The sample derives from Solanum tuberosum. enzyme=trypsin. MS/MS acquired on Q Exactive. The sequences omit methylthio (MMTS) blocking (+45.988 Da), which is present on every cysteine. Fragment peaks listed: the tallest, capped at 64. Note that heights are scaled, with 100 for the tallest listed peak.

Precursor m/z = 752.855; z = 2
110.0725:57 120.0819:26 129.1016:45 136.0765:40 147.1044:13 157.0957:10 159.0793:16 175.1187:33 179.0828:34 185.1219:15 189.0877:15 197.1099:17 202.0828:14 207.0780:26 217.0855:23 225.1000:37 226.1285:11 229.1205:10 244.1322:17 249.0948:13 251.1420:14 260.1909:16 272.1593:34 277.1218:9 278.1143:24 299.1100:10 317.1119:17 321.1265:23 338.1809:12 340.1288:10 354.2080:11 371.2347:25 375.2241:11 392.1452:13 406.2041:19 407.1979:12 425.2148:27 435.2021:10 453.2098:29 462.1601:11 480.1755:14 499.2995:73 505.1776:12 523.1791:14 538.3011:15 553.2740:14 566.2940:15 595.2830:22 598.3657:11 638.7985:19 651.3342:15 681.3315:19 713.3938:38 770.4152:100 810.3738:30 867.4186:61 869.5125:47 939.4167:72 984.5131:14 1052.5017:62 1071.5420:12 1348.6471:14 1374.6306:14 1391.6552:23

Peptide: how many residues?
It contains 13 residues.

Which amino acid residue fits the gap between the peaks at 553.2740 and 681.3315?
The distance between the peaks is 128.0575, which fits the residue mass of glutamine (Q), 128.0586.

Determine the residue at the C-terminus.
That is arginine (R).

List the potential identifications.
LDSHLEEQFSSGR (0.99)

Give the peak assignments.
175.1187 [y1], 406.2041 [y4], 553.2740 [y5], 681.3315 [y6], 810.3738 [y7], 939.4167 [y8], 1052.5017 [y9], 595.2830 [y10^2+], 638.7985 [y11^2+], 229.1205 [b2], 453.2098 [b4], 566.2940 [b5], 435.2021 [b4-H2O], 425.2148 [a4], 538.3011 [a5], 338.1809 [SHL internal], 110.0725 [imm. H], 120.0819 [imm. F]

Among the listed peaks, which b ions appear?
b2, b4 and b5.

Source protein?
40S ribosomal protein S8 (KY290_029454, A0ABQ7UKU8), residues 759 to 771; it is shared, with other genes numbering 2.

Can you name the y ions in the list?
y1, y4, y5, y6, y7, y8, y9, y10 and y11.

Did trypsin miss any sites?
Missed cleavages: none.